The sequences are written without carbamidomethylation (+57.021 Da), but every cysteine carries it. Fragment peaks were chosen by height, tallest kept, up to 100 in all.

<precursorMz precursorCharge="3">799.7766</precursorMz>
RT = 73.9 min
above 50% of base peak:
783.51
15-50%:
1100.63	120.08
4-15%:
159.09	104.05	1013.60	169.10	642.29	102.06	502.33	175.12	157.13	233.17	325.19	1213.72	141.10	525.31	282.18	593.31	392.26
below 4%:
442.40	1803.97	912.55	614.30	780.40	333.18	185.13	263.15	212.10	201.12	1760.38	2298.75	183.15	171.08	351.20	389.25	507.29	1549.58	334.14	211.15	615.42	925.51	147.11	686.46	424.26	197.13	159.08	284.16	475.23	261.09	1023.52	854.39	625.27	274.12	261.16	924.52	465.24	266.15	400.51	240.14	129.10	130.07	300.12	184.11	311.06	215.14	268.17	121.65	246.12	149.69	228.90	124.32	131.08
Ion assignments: 175.12 [y1 +R] | 389.25 [y3 +TL] | 502.33 [y4 +L] | 615.42 [y5 +I] | 686.46 [y6 +A] | 783.51 [y7 +P] | 392.26 [y7^2+] | 912.55 [y8 +E] | 1013.60 [y9 +T] | 507.29 [y9^2+] | 1100.63 [y10 +S] | 1213.72 [y11 +I] | 185.13 [b2 +LA] | 924.52 [b10] | 325.19 [b4-H2O] | 424.26 [b5-H2O] | 525.31 [b6-H2O] | 157.13 [a2] | 131.08 [GT-CO internal] | 141.10 [PA-CO internal] | 159.08 [GT internal] | 169.10 [PA internal] | 183.15 [PL-CO internal] | 197.13 [LT-H2O internal] | 201.12 [TV internal] | 211.15 [PL internal] | 215.14 [LT internal] | 261.09 [ME internal] | 268.17 [PLG internal] | 282.18 [PAI internal] | 642.29 [PLGNME internal] | 102.06 [immonium E] | 104.05 [immonium M]
Suggested sequence: LAGTVTPLGNMEISTEPAILTLR (0.99)
Mods: none
Error: +3.9 ppm
Share of listed intensity explained: 67%
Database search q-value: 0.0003
Protein: YbbR-like protein (HMPREF9195_01826, A0AA87NRL3)
Order not shown by the fragments: L1-A2, G3-N10, M11-E12, T21-L22

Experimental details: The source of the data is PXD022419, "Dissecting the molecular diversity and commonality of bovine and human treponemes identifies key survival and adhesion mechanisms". Sample details: material: cell pellet. Digested with trypsin. MS/MS acquired on Q Exactive.